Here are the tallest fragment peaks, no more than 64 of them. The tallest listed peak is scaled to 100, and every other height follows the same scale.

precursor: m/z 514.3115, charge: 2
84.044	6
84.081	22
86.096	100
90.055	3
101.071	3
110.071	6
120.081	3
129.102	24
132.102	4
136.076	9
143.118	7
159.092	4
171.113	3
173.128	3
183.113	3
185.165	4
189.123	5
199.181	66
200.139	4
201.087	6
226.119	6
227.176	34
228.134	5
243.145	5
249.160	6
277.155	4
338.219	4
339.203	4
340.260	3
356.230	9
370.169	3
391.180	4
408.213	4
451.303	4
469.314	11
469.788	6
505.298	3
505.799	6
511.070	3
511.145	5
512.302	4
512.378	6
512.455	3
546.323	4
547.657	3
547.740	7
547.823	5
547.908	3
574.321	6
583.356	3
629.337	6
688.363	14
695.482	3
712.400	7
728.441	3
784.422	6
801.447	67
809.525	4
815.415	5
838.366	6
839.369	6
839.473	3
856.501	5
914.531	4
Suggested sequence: LILNKINEA, firm
Modifications: none
Molecular formula: C46H82N12O14
Calculated mass: 1026.6073 Da
Precursor error: +1.1 ppm
Explained intensity: 65%
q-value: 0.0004
Protein: Matrin-3 (MATR3, P43243)
Location: 429-437
Taxon: Homo sapiens
Fragment matches: 90.055 (y(1)+); 574.321 (y(5)+); 688.363 (y(6)+); 801.447 (y(7)+); 914.531 (y(8)+); 227.176 (b(2)+); 340.260 (b(3)+); 695.482 (b(6)+); 809.525 (b(7)+); 469.788 (b(8)++); 201.087 (y(2)-H2O+); 784.422 (y(7)-NH3+); 199.181 (a(2)+); 505.799 (precursor-NH3++); 200.139 (LN-CO internal); 228.134 (LN internal); 243.145 (NK internal); 356.230 (LNK internal); 469.314 (ILNK internal); 84.044 (immonium E-H2O); 84.081 (immonium K-NH3); 86.096 (immonium L/I)

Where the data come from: Sample: Homo sapiens. Enzyme field: none; sample not digested. The mass spectrometer used was Orbitrap Fusion, with HCD as the fragmentation method.